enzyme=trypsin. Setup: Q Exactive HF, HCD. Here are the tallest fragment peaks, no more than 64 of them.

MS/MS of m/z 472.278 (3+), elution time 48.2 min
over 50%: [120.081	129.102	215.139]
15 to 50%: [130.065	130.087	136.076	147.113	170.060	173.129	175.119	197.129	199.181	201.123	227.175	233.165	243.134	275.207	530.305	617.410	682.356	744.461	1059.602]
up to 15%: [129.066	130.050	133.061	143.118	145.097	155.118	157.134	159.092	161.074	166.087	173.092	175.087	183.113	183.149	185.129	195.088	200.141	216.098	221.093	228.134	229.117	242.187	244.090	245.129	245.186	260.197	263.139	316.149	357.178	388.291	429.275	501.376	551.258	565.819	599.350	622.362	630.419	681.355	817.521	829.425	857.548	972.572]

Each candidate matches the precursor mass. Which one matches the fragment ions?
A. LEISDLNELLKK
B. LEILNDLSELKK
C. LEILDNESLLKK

A fits best.

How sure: very high
Ion assignments:
- 129.102: y1-H2O
- 130.087: y1-NH3
- 147.113: y1
- 215.139: a2
- 243.134: b2
- 275.207: y2
- 316.149: ISD internal
- 357.178: LNE internal
- 388.291: y3
- 429.275: y7 2+
- 501.376: y4
- 530.305: y9 2+
- 630.419: y5
- 744.461: y6
- 857.548: y7
- 972.572: y8
- 1059.602: y9